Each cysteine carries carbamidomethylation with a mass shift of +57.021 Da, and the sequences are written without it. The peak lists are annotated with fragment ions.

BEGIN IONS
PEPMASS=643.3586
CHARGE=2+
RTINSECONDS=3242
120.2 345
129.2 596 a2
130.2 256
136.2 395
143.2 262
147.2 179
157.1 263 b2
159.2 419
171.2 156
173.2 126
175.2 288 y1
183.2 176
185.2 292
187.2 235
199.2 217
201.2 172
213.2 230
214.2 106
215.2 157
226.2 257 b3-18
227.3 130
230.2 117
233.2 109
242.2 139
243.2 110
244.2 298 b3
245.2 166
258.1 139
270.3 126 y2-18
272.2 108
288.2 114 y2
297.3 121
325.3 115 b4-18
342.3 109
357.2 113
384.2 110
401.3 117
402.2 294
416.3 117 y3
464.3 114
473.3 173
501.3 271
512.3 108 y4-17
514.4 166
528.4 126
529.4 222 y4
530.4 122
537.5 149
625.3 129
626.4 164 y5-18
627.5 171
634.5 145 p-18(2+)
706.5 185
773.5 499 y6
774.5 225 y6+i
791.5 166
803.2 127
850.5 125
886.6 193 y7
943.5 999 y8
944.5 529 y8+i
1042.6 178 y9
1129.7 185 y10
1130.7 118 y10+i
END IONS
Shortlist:
1. GVSVGIEDLQLR | confident
Modified residues: none | Elemental formula: C55H96N16O19 | Monoisotopic mass: 1284.7038 Da | Error: -0.9 ppm | Matched intensity: 43% | Backbone bonds with an ion: 9 of 11

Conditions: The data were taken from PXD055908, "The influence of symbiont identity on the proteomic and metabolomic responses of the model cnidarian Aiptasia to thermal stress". Origin (species): Exaiptasia diaphana. Conditions of this sample: material: host tissue fraction (symbionts removed). Enzyme used for proteolysis: trypsin. Fragment spectra were generated by HCD and measured on Orbitrap Fusion Lumos. The fragment scans are low resolution (about ±0.5 m/z).